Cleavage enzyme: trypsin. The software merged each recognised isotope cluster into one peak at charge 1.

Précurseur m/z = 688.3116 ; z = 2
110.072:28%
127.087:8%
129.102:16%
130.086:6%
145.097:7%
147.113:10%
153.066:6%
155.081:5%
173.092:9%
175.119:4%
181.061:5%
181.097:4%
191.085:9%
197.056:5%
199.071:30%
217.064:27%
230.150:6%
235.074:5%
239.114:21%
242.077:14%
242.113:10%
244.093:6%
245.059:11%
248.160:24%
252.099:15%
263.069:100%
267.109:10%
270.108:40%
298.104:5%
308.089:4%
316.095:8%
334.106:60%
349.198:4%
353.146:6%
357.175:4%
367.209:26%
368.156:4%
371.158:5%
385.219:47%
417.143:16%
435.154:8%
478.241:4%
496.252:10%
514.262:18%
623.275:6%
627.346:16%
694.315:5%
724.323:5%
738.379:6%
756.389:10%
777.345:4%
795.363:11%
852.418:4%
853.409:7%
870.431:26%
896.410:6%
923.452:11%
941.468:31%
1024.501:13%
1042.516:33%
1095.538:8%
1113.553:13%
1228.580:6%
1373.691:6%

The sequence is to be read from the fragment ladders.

The precursor m/z of 688.3116 at charge 2+ translates to a neutral mass of 1374.609 Da.

Here is the y series, read from the C-terminus and starting from water plus a proton (19.018):
y1 147.113: +128.095 = K
y2 248.160: +101.047 = T
y3 385.219: +137.059 = H
y4 514.262: +129.043 = E
y5 627.346: +113.084 = L/I
y6 756.389: +129.043 = E
y7 870.431: +114.042 = N
y8 941.468: +71.037 = A
y9 1042.516: +101.048 = T
y10 1113.553: +71.037 = A
y11 1228.580: +115.027 = D
From the final y ion to the whole peptide (MH+): 147.04 = M(+15.99)

b fragments, read from the N-terminus, starting with one proton (1.007):
b2 263.069: +262.062 = maybe D + M(+15.99), or M + M; order not shown
b3 334.106: +71.037 = A
b4 435.154: +101.048 = T

The spectrum matches M(ox)DATANELEHTK, whose calculated mass is 1374.609 Da. These steps cannot tell L from I.

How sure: 0.99
Annotated peaks: H immonium (110.07); y1-H2O (129.10); y1-NH3 (130.09); int(AT-CO) (145.10); y1 (147.11); int(AT-H2O) (155.08); int(AT) (173.09); b2-CH4SO (199.07); y2-H2O (230.15); a2 (235.07); int(HT) (239.11); int(NE) (244.09); b2-H2O (245.06); y2 (248.16); b2 (263.07); int(EH) (267.11); b3-CH4SO (270.11); b3-H2O (316.10); b3 (334.11); int(NEL) (357.18); y3-H2O (367.21); int(EHT) (368.16); b4-CH4SO (371.16); y3 (385.22); b4-H2O (417.14); b4 (435.15); y4-H2O (496.25); y4 (514.26); y5 (627.35); y6-H2O (738.38); y6 (756.39); y7-H2O (852.42); y7-NH3 (853.41); y7 (870.43); y8-H2O (923.45); y8 (941.47); y9-H2O (1024.50); y9 (1042.52); y10-H2O (1095.54); y10 (1113.55); y11 (1228.58)